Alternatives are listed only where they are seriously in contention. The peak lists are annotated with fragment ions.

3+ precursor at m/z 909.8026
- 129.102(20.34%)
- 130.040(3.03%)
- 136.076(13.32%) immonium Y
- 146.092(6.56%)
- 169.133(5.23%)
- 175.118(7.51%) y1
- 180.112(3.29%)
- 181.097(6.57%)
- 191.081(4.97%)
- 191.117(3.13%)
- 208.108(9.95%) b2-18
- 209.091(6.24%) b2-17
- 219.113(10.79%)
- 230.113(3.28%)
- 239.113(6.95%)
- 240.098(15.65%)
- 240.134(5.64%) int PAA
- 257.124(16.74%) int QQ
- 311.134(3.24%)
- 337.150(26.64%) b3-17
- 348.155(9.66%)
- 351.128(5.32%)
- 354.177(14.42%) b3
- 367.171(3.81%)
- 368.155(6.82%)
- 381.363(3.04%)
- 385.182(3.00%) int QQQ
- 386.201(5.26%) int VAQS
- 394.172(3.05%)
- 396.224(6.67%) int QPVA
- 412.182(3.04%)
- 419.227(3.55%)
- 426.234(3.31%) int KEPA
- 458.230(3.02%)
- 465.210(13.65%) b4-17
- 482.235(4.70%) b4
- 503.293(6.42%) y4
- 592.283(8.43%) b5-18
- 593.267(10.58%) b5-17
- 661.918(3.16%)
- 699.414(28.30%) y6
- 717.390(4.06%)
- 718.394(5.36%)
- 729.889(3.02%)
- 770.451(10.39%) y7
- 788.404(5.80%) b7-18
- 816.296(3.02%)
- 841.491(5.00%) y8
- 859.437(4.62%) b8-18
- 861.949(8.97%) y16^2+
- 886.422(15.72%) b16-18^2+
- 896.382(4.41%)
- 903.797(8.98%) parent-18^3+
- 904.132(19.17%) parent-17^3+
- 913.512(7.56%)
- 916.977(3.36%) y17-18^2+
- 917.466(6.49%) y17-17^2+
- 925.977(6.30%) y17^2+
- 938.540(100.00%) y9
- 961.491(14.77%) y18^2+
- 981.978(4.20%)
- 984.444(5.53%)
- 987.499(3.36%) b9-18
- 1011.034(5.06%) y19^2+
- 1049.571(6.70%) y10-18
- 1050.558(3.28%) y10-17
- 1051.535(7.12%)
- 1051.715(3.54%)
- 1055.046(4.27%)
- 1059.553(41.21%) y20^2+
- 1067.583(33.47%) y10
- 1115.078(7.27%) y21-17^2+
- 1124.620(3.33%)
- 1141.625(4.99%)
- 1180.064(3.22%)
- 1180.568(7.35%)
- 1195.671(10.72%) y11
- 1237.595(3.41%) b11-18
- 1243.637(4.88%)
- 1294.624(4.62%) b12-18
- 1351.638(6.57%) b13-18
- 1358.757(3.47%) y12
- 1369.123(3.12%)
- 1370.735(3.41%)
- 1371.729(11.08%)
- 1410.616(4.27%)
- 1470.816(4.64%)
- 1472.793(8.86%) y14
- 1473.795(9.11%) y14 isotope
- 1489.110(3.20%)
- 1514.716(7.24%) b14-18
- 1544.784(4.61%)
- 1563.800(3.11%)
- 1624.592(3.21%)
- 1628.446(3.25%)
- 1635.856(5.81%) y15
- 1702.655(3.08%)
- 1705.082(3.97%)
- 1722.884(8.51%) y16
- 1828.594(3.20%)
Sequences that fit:
  QPQQQPVAQSYGGYKEPAAPVSIQR (98%)
Chemical formula: C120H187N35O38
Matched intensity: 68%
Cleavages seen: 18 of 24
Protein match: LIM and SH3 domain protein 1 (LASP1, Q14847)
Protein positions: 173-197
Taxon: Homo sapiens
Observed mass: 2726.386 Da
Order taken from the database: Q1-Q3, P20-V21, S22-Q24

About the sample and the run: Sampled organism(s): Homo sapiens. The sample: clinical group: histologically normal; time: fetal; material: ovary; extract: basic reversed-phase peptide fractionation; method: basic reversed-phase fractionation, LTQ Orbitrap Elite; fraction: 01. Method used for fragmentation: HCD.